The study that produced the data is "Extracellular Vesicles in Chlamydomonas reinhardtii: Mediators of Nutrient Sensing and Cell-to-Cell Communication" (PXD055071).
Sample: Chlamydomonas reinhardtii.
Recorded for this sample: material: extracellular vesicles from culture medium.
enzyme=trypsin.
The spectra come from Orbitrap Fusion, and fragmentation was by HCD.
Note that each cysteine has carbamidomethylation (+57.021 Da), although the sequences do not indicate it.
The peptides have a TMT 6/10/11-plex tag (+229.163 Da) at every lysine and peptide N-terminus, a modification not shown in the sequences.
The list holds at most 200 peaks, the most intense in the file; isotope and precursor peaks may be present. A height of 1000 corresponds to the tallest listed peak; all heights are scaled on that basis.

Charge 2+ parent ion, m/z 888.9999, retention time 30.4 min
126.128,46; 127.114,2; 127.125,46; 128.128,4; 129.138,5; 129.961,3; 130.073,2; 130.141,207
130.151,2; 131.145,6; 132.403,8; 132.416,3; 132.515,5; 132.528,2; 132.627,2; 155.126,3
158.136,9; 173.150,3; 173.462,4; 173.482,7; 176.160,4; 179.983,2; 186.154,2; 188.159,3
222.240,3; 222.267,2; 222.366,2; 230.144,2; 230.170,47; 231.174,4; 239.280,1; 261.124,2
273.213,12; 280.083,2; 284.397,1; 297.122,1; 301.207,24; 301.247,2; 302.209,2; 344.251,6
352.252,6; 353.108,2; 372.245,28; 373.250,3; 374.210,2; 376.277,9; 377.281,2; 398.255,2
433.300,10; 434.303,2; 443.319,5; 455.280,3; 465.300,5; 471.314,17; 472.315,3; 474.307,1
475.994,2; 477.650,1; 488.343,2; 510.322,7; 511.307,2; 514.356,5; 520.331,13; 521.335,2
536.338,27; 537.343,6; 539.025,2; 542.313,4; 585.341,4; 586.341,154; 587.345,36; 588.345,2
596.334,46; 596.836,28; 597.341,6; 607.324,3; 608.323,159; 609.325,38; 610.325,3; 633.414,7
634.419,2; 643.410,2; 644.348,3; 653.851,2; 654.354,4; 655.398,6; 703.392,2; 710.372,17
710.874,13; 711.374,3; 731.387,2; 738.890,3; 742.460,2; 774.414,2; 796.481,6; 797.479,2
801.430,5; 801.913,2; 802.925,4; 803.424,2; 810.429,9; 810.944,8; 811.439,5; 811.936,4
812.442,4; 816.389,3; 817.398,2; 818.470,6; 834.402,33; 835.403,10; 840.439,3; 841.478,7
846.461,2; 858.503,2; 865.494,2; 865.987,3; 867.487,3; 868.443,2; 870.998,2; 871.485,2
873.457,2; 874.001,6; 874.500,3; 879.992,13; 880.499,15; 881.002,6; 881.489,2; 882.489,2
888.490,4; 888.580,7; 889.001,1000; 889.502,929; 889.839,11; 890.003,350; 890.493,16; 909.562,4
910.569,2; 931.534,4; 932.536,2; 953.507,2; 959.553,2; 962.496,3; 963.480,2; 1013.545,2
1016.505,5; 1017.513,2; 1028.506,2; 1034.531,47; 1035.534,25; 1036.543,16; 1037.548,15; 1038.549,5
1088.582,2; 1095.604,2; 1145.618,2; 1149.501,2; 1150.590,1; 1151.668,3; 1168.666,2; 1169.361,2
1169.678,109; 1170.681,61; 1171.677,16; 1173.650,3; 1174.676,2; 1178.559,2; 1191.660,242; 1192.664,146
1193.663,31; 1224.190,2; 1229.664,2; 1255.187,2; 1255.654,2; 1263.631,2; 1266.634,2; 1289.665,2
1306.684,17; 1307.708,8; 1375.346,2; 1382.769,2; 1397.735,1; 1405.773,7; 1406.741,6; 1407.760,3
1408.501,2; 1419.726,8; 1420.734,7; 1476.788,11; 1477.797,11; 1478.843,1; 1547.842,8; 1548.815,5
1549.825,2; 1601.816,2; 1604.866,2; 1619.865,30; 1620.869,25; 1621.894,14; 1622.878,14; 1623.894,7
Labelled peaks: 126.128 = tag reporter, 127.125 = tag reporter, 128.128 = tag reporter, 129.138 = tag reporter, 130.141 = tag reporter, 131.145 = tag reporter, 230.170 = whole tag, 231.174 = whole tag isotope, 273.213 = a1, 301.207 = b1, 302.209 = b1 isotope, 344.251 = a2, 372.245 = b2, 373.250 = b2 isotope, 374.210 = internal PYL, 376.277 = y1, 377.281 = y1 isotope, 433.300 = y2, 434.303 = y2 isotope, 443.319 = a3, 455.280 = y6²⁺, 471.314 = b3, 472.315 = b3 isotope, 520.331 = y3, 521.335 = y3 isotope, 585.341 = y8²⁺, 608.323 = b4, 609.325 = b4 isotope, 610.325 = b4 2nd isotope, 633.414 = y4, 634.419 = y4 isotope, 653.851 = y9²⁺, 703.392 = y10²⁺, 738.890 = y11²⁺, 796.481 = y5, 797.479 = y5 isotope, 840.439 = a6, 868.443 = b6, 879.992 = precursor-H2O²⁺, 880.499 = precursor-H2O²⁺ isotope, 881.002 = precursor-H2O²⁺ 2nd isotope, 889.001 = precursor²⁺, 889.502 = precursor²⁺ isotope, 890.003 = precursor²⁺ 2nd isotope, 909.562 = y6, 910.569 = y6 isotope, 1151.668 = y8-H2O, 1169.678 = y8, 1170.681 = y8 isotope, 1171.677 = y8 2nd isotope, 1289.665 = y9-NH3, 1306.684 = y9, 1405.773 = y10, 1476.788 = y11, 1477.797 = y11 isotope
Sequence: AAVDPYLYLSGK plus a sodium ion in place of a proton (+21.982 Da), site not determined
Confidence in the match: 90%
Other contenders: -